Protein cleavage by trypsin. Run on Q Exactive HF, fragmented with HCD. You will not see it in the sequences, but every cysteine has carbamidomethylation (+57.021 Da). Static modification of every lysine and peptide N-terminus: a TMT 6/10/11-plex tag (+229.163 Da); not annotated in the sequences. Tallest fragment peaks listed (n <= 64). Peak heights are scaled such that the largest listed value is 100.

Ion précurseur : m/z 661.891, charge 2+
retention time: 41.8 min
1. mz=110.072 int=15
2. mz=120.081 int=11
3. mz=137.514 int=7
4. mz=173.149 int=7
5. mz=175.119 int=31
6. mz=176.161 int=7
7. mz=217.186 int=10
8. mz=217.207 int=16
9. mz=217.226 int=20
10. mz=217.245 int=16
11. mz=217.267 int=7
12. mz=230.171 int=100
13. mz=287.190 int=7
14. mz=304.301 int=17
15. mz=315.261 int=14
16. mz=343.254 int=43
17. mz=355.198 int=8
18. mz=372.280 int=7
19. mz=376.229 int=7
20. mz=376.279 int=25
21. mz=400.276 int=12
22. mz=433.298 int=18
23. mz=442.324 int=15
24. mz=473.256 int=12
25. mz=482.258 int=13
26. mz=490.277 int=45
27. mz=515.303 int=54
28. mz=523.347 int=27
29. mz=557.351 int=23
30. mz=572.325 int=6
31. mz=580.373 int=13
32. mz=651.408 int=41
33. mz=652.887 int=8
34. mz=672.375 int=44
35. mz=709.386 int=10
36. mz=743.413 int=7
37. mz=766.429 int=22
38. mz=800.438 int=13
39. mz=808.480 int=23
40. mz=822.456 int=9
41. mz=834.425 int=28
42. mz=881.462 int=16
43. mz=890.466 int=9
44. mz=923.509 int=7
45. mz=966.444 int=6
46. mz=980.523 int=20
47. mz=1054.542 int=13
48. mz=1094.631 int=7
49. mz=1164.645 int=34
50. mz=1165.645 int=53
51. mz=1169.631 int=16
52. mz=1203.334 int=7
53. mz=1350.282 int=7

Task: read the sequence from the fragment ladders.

Precursor at m/z 661.891 and 2+, hence neutral mass 1321.767 Da.

We read the y series from the C-terminus, starting from water plus a proton (19.018):
y1 376.279: +357.261 = K(+229.16)
y2 433.298: +57.019 = G
y3 580.373: +147.075 = F
y4 651.408: +71.035 = A
y5 766.429: +115.021 = D
y6 881.462: +115.033 = D
y7 980.523: +99.061 = V
What remains between the final y ion and the whole peptide (MH+)? 342.25 = L/I with the terminal +229.16

Starting from a proton (1.007), the b series reads from the N-terminus:
b1 343.254: +342.247 = L/I with the terminal +229.16
b2 442.324: +99.070 = V
b3 557.351: +115.027 = D
b4 672.375: +115.024 = D
b5 743.413: +71.038 = A
b6 890.466: +147.053 = F
Taking water and the last b ion from MH+ leaves 414.30 = tentatively G + K(+229.16), order unknown

Matched to LVDDAFGK, 1321.765 Da calc. The masses do not tell L from I, so that choice is not read from the ladders.

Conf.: 99%
Ion assignments:
120.081,imm F
230.171,tag ion
315.261,a1
343.254,b1
376.279,y1
433.298,y2
442.324,b2
482.258,y7-NH3 2+
557.351,b3
580.373,y3
651.408,y4
652.887,prec-H2O 2+
672.375,b4
743.413,b5
766.429,y5
881.462,y6
890.466,b6
980.523,y7